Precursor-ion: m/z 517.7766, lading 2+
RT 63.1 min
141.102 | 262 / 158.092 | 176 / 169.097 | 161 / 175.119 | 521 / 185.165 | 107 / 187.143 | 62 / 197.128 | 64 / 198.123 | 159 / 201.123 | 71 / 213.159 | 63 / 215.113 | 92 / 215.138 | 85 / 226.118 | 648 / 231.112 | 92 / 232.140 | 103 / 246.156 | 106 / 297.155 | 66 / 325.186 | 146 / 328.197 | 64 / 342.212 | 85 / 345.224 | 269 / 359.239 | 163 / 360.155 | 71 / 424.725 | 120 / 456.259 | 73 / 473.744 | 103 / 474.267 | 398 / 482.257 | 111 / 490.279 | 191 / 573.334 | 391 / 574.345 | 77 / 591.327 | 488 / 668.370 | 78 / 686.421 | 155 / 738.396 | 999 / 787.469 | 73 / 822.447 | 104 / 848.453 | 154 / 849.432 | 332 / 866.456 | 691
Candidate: APQFTMLAR (0.99)
Modifications: none; Molecular formula: C46H75N13O12S; Monoisotopic mass: 1033.5379 Da; Mass error: +0.7 ppm; Matched intensity: 66%; Bonds covered: 8 of 8; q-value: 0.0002; Observed mass: 1033.539 Da; Residues the ladder does not order: none
Ions assigned: 738.396: y6, 866.456: y7, 226.118: internal PQ, 175.119: y1, 591.327: y5, 849.432: y7-17, 141.102: a2, 490.279: y4, 158.092: y1-17, 359.239: y3, 169.097: b2, 198.123: internal PQ-28, 424.725: y7-18^2, 482.257: y8^2, 246.156: y2, 473.744: y8-17^2, 342.212: y3-17, 297.155: b3

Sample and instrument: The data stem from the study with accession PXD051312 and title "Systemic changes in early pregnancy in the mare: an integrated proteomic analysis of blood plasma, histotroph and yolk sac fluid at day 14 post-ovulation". The sample comes from Equus caballus. Digested with trypsin. The fragments were produced by HCD.